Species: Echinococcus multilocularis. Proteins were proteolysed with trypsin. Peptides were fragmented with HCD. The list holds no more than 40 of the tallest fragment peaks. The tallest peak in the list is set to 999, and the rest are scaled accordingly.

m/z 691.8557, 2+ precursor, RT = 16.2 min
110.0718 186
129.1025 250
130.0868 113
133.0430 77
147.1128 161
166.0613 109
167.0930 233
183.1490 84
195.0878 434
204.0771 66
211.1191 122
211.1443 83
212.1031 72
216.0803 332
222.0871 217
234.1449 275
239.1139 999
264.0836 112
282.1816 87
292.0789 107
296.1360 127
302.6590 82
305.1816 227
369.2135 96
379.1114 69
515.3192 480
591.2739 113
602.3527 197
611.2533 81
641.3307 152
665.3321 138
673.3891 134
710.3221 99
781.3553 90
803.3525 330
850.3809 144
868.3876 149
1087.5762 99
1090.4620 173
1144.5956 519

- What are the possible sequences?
  THGGGSNVASPLASK, 99%

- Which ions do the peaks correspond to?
  m/z 110.0718: Imm-H
m/z 129.1025: y1-H2O+
m/z 130.0868: y1-NH3+
m/z 147.1128: y1+
m/z 167.0930: internal HG-CO
m/z 183.1490: internal PL-CO
m/z 195.0878: internal HG
m/z 211.1191: a2+
m/z 211.1443: internal PL
m/z 234.1449: y2+
m/z 239.1139: b2+
m/z 282.1816: internal PLA
m/z 296.1360: b3+
m/z 305.1816: y3+
m/z 369.2135: internal ASPL
m/z 515.3192: y5+
m/z 602.3527: y6+
m/z 611.2533: b7+
m/z 641.3307: y14++
m/z 673.3891: y7+
m/z 710.3221: b8+
m/z 781.3553: b9+
m/z 850.3809: b10-H2O+
m/z 868.3876: b10+
m/z 1087.5762: y12+
m/z 1144.5956: y13+

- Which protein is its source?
  Mitochondrial-processing peptidase subunit beta (EmuJ_000113700, A0A087VZ00), residues 308 to 322.

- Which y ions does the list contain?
  y1, y2, y3, y5, y6, y7, y12, y13 and y14.

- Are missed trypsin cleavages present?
  Count: 0.